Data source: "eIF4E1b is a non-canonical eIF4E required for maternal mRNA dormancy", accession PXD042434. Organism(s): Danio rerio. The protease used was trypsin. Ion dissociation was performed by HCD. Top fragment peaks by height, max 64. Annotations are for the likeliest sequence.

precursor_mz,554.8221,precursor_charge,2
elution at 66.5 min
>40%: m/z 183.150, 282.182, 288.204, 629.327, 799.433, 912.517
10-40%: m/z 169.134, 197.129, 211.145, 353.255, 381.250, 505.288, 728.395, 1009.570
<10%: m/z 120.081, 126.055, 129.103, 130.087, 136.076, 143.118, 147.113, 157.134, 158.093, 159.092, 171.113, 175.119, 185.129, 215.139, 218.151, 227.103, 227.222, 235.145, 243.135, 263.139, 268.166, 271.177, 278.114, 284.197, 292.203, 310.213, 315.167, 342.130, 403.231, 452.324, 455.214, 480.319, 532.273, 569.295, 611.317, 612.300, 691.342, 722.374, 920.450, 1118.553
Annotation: 629.327 -> y5, 799.433 -> y7, 288.204 -> y2, 912.517 -> y8, 183.150 -> internal-PI-CO, 282.182 -> internal-PIA, 381.250 -> b4, 197.129 -> b2, 728.395 -> y6, 211.145 -> internal-PI, 169.134 -> a2, 353.255 -> a4, 1009.570 -> y9, 505.288 -> y9++, 175.119 -> y1, 143.118 -> internal-AV-CO, 612.300 -> y5-NH3, 171.113 -> internal-AV, 310.213 -> b3, 452.324 -> a5, 403.231 -> y3, 185.129 -> internal-IA, 342.130 -> internal-PED, 480.319 -> b5, 315.167 -> y5++, 268.166 -> internal-AVP, 455.214 -> internal-PEDL, 292.203 -> b3-H2O, 157.134 -> internal-IA-CO, 158.093 -> y1-NH3, 532.273 -> y4, 271.177 -> y2-NH3, 227.103 -> internal-PE, 284.197 -> internal-IAV, 611.317 -> y5-H2O
Peptide call: VPIAVPEDLR - 0.99
Modified residues: none
Molecular formula: C50H85N13O15
Theoretical neutral mass: 1107.6288 Da
Error: +0.8 ppm
Share of listed intensity explained: 95%
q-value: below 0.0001
Species: Danio rerio
Observed mass: 1107.630 Da
Order not shown by the fragments: none